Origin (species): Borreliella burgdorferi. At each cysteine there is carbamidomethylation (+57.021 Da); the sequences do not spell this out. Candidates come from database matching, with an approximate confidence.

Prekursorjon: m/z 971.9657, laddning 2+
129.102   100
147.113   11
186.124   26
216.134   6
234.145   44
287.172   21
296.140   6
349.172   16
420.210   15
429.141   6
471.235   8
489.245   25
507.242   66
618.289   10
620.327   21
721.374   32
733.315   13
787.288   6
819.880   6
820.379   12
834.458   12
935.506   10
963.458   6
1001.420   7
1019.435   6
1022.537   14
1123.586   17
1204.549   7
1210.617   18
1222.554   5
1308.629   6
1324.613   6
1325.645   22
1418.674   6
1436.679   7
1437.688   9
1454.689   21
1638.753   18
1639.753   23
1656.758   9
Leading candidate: TGKW[Oxidation]EDSTSTLTISADSK
ID confidence: 0.99
Other candidates: none
Modifications: oxidation on W4; Formula: C81H131N21O34; Error: +0.1 ppm
Peak labels: 129.10 -> y1-H2O; 147.11 -> y1; 186.12 -> GK internal; 216.13 -> y2-H2O; 234.15 -> y2; 287.17 -> b3; 349.17 -> y3; 420.21 -> y4; 471.24 -> b4-H2O; 489.25 -> b4; 507.24 -> y5; 618.29 -> b5; 620.33 -> y6; 721.37 -> y7; 733.32 -> b6; 819.88 -> y15-H2O^2; 834.46 -> y8; 935.51 -> y9; 963.46 -> precursor-NH3^2; 1022.54 -> y10; 1123.59 -> y11; 1204.55 -> b11-H2O; 1210.62 -> y12; 1222.55 -> b11; 1308.63 -> y13-NH3; 1325.65 -> y13; 1418.67 -> b13-H2O; 1436.68 -> b13; 1437.69 -> b13 isotope; 1454.69 -> y14; 1638.75 -> y15-H2O; 1639.75 -> y15-H2O isotope; 1656.76 -> y15